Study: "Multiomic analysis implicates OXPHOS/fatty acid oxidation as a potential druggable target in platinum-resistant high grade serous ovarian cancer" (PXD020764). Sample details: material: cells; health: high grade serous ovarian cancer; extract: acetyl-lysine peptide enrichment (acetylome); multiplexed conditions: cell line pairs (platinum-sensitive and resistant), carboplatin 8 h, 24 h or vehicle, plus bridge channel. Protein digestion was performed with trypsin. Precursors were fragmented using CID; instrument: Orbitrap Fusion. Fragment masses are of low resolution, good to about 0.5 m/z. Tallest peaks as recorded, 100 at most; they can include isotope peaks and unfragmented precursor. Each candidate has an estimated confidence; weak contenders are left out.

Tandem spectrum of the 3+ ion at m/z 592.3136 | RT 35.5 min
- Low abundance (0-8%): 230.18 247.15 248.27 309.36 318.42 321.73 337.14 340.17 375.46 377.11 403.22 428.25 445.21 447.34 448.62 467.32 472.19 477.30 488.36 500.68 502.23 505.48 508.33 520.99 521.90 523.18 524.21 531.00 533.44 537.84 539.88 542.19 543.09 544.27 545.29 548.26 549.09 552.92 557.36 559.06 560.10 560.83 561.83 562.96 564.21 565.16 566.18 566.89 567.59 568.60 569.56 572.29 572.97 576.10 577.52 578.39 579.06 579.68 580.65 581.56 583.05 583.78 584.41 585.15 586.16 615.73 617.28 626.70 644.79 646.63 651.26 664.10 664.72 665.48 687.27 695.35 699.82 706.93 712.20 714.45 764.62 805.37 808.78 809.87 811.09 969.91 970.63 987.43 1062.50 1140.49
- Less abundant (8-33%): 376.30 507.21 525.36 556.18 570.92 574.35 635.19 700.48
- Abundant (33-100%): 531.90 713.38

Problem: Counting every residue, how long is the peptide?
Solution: Number of residues: 11.

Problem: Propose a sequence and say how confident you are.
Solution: [TMT6plex]-EEGPAPC[Carbamidomethyl]K[Acetyl]QMK[TMT6plex], probability 0.99

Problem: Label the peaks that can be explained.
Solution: {"376.30": "y1", "377.11": "y1 13C", "403.22": "y4(2+)", "507.21": "y2", "508.33": "y2 13C", "531.90": "y6(2+)", "545.29": "b3", "561.83": "b8-H2O(2+)", "567.59": "y7(2+)", "570.92": "b8(2+)", "635.19": "b9(2+) or y3", "700.48": "b10(2+)", "713.38": "b5", "714.45": "b5 13C"}

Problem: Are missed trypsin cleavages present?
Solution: It has none.

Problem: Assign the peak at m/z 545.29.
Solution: The m/z 545.29 peak is b3, meaning the first 3 residues (EEG), charge 1+.

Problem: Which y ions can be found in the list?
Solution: y1, y2, y4, y6 and y7.

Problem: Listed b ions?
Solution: b3, b5, b8 and b10.